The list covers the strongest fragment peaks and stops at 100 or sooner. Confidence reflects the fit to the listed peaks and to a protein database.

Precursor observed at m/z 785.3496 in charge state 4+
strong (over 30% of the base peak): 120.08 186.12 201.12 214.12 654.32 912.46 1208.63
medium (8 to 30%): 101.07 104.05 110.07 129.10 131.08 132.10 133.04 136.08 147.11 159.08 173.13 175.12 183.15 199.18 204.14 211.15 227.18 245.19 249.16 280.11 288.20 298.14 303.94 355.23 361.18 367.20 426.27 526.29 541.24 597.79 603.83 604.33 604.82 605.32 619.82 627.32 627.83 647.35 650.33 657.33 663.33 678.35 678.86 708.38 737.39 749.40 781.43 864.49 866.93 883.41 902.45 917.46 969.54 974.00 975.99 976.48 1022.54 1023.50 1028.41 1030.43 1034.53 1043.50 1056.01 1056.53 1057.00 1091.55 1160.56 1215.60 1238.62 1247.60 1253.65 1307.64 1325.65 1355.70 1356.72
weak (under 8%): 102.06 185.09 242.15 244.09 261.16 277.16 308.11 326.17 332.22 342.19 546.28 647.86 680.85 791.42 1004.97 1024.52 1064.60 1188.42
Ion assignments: 102.06 = imm E | 110.07 = imm H | 120.08 = imm F | 129.10 = y1-H2O | 131.08 = a2 | 133.04 = imm C(cam) | 136.08 = imm Y | 147.11 = y1 | 159.08 = b2 | 186.12 = y2-H2O | 204.14 = y2 | 367.20 = y3 | 680.85 = y12++ | 737.39 = y13++ | 866.93 = y15++ | 902.45 = y16++ | 975.99 = y17++ | 976.48 = y17++ isotope | 1023.50 = y9 | 1028.41 = b10 | 1056.01 = y18++ | 1160.56 = y10 | 1188.42 = b11 | 1247.60 = y11
Suggested sequence: ASEEDHSNSAC[+57.0215]FAC[+57.0215]VLLSHGEEDLIYGK
Chance of being right: 0.90
Molecular formula: C132H200N36O49S2 | Monoisotopic mass: 3137.3706 Da | Intensity explained: 30% | Cleavages seen: 13 of 27 | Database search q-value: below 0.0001 | Protein: Caspase-7 (Casp7, P97864) | Residues: 126-153 | Order not fixed by the main ion series: A1-S2, E3-A10, C14-V15, G20-I25
Probably mixed in: LIQAIDHNEGFSLI [z=2] - 132.10 = y1 | 227.18 = b2 | 245.19 = y2 | 332.22 = y3 | 355.23 = b3 | 426.27 = b4 | 1034.53 = b9 | 1091.55 = b10 | 1215.60 = y11 | 1238.62 = b11 | 1325.65 = b12

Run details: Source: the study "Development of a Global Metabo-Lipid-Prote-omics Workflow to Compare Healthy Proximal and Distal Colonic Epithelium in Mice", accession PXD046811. The sample was obtained from Mus musculus. Conditions of this sample: genotype: wild type; health: healthy. Protease: trypsin. Which instrument and fragmentation? Q Exactive HF-X and HCD.